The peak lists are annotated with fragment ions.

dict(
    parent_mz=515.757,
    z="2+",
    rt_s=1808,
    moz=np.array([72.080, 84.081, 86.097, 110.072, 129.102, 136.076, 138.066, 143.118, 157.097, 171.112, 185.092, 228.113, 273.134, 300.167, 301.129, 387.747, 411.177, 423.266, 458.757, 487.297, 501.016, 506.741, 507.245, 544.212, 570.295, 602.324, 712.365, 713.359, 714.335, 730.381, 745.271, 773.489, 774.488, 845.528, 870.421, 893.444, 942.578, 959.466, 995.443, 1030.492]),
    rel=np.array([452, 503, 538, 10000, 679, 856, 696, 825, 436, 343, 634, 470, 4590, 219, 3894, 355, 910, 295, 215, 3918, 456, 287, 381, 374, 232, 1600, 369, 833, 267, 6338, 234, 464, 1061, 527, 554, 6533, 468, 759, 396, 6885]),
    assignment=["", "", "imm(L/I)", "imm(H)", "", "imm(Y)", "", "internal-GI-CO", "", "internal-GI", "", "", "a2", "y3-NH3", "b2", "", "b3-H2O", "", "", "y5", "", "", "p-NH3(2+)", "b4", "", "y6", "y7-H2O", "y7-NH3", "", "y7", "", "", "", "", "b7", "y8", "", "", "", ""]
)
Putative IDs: {"HYQDGIRAA": "99%"}
Mods: none
Elemental formula: C44H67N15O14
Monoisotopic mass: 1029.4992 Da
Bond coverage: 5 of 8
Residues the ladder does not order: G5-R7

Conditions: The sample under study is from Homo sapiens. Recorded for this sample: extract: MHC class I immunoprecipitated peptides. Prep note: protease digestion skipped. Acquisition was done on orbitrap.